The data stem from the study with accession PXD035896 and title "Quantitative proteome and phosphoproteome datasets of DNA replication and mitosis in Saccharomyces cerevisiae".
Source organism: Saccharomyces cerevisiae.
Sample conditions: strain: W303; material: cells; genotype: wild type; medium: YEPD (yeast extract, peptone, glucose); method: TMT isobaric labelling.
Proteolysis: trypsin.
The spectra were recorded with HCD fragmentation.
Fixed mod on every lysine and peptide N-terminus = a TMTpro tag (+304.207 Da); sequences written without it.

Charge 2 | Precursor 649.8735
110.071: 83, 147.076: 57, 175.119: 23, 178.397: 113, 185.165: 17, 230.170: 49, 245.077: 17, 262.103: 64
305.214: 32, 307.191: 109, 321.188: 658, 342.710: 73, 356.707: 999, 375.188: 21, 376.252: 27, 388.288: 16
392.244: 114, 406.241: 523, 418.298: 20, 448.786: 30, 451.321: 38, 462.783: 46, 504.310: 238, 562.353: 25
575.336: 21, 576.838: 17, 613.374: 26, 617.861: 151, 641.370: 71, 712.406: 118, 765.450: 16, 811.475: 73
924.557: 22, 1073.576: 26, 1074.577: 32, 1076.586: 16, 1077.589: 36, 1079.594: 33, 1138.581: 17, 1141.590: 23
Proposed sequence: AQHAVILDQ
ID confidence: near certain, 99%
Monoisotopic mass: 1297.7315 Da
Mass error: +0.7 ppm
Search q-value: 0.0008
Precursor neutral mass: 1297.732 Da
Cleavage: one end was not made by the enzyme
Residues whose order the peaks leave open: none
Fragment ions:
110.071: 83 immonium H, 147.076: 57 y1, 175.119: 23 unassigned, 178.397: 113 unassigned, 185.165: 17 unassigned, 230.170: 49 unassigned, 245.077: 17 y2-NH3, 262.103: 64 y2
305.214: 32 intact tag, 307.191: 109 unassigned, 321.188: 658 unassigned, 342.710: 73 unassigned, 356.707: 999 b4++, 375.188: 21 y3, 376.252: 27 b1, 388.288: 16 unassigned
392.244: 114 unassigned, 406.241: 523 b5++, 418.298: 20 unassigned, 448.786: 30 unassigned, 451.321: 38 unassigned, 462.783: 46 b6++, 504.310: 238 b2, 562.353: 25 unassigned
575.336: 21 unassigned, 576.838: 17 b8++, 613.374: 26 a3, 617.861: 151 unassigned, 641.370: 71 b3, 712.406: 118 b4, 765.450: 16 unassigned, 811.475: 73 b5
924.557: 22 b6, 1073.576: 26 unassigned, 1074.577: 32 unassigned, 1076.586: 16 unassigned, 1077.589: 36 unassigned, 1079.594: 33 unassigned, 1138.581: 17 unassigned, 1141.590: 23 unassigned